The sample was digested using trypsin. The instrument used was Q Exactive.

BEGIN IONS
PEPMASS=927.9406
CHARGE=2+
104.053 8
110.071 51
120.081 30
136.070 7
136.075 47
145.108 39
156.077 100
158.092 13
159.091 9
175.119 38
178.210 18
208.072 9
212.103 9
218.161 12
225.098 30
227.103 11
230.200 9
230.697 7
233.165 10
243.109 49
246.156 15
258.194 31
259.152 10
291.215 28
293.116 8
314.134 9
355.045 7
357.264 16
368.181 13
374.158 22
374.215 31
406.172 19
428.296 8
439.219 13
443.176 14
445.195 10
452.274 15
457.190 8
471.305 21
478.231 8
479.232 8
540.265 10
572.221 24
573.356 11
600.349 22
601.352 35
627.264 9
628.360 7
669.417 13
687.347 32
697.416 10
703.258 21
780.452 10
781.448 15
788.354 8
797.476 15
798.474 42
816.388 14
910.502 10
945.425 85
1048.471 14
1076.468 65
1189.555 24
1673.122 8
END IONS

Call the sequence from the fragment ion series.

The neutral mass of the precursor (m/z 927.9406, 2+) is 1853.867 Da.

y ladder, starting at 19.018 for water plus a proton, read from the C-terminus:
y1 156.077: +137.059 = H
y2 243.109: +87.032 = S
y3 406.172: +163.063 = Y
What is left from the last y ion to MH+: 1448.70 = a gap that this step does not resolve

With a proton (1.007) as the starting point, the b ladder from the N-terminus reads:
b1 246.156: +245.149 = T with the terminal +144.10
b2 374.215: +128.059 = Q
b(n) 687.347: +313.132 = a gap that this step does not resolve
b(n) 816.388: +129.041 = E
b(n) 945.425: +129.037 = E
b(n) 1076.468: +131.043 = M
b(n) 1189.555: +113.087 = L/I

b 1189.555 plus y 406.172 differs from the neutral mass plus two protons by 260.15 = perhaps F + L/I (order unknown)

So far the sequence reads [iTRAQ4plex]-TQ<gap 313.132>EEML<gap 260.15>YSH, with masses in place of the unread parts. Any L could be I.

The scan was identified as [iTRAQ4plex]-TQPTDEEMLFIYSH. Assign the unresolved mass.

- PTD: calculated 313.127, observed 313.132
- FI: calculated 260.152, observed 260.15
Whole peptide: calculated 1853.863 Da, measured 1853.867.

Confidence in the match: 0.99
Fragment annotation: 104.053 = immonium M, 110.071 = immonium H, 120.081 = immonium F, 136.075 = immonium Y, 145.108 = whole tag, 156.077 = y1, 218.161 = a1, 225.098 = y2-H2O, 243.109 = y2, 246.156 = b1, 314.134 = int PTD, 374.215 = b2, 406.172 = y3, 443.176 = int PTDE, 572.221 = int PTDEE, 687.347 = b5, 703.258 = int PTDEEM, 816.388 = b6, 945.425 = b7, 1048.471 = a8, 1076.468 = b8, 1189.555 = b9